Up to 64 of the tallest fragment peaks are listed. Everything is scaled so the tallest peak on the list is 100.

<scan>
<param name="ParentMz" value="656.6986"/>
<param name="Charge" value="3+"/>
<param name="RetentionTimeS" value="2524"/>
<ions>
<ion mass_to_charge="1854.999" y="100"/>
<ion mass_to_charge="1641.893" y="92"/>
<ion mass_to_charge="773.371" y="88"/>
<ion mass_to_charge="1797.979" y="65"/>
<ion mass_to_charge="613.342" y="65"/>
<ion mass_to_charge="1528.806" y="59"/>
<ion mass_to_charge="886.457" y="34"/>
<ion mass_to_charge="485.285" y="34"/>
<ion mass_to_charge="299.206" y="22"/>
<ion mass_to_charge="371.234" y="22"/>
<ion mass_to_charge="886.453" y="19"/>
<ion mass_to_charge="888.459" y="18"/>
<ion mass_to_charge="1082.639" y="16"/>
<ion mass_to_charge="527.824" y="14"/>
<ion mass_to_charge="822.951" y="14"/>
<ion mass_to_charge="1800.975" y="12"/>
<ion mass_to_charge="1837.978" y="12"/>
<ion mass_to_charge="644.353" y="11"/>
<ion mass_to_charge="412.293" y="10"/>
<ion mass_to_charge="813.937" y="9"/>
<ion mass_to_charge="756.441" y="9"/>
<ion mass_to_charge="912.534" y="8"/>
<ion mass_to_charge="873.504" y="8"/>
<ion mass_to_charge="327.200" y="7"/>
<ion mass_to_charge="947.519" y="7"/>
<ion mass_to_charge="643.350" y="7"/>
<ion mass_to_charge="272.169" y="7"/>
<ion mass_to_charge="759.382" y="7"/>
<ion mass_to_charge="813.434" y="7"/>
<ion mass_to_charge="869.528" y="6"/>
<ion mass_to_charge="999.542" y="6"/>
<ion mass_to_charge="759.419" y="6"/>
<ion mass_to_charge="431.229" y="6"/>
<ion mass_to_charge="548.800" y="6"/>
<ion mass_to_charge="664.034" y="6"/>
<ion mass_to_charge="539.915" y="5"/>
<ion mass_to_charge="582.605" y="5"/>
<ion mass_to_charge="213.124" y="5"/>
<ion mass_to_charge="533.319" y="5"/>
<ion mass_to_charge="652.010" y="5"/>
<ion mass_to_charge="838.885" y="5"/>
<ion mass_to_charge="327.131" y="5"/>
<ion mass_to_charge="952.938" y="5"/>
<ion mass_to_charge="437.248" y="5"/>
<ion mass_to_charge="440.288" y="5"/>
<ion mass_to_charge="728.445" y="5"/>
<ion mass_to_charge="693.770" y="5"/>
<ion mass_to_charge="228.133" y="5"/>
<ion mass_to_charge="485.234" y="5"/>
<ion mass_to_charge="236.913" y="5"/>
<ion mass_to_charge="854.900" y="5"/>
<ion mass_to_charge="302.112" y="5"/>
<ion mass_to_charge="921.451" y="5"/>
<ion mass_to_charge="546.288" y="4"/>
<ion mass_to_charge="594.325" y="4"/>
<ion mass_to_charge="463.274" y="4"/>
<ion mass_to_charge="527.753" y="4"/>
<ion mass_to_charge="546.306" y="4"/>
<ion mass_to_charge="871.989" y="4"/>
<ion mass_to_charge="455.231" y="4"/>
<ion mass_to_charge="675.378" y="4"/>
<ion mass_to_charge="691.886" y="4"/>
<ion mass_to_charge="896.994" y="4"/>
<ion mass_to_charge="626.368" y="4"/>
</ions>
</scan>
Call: LGGVIFREPIIC[Carbamidomethyl]QNVPR
Certainty: 0.99
Elemental formula: C88H146N26O23S
Protein match: Isocitrate dehydrogenase [NADP] (CCNA_02607, A0A0H3C9I5)
Residues: 103-119
Protein's organism: Caulobacter vibrioides
Precursor neutral mass: 1967.074 Da
Cleavage: one end was not made by the enzyme
Assignments:
272.169 → y2 +PR
485.285 → y4 +NV
613.342 → y5 +Q
773.371 → y6 +C[Carbamidomethyl]
886.457 → y7 +I
999.542 → y8 +I
548.800 → y9++ +P
1528.806 → y12 +FRE
1641.893 → y13 +I
1797.979 → y15 +GV
1854.999 → y16 +G
228.133 → b3 +LGG
327.200 → b4 +V
440.288 → b5 +I
1082.639 → b10
1837.978 → y16-NH3
299.206 → a4
412.293 → a5
546.306 → IFRE internal

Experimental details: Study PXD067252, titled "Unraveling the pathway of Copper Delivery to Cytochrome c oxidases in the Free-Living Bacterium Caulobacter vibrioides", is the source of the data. The biological material was derived from Caulobacter vibrioides NA1000. Experimental condition: strain: NA1000; material: whole cells. Proteins were subjected to digestion with trypsin. Instrument = timsTOF Pro.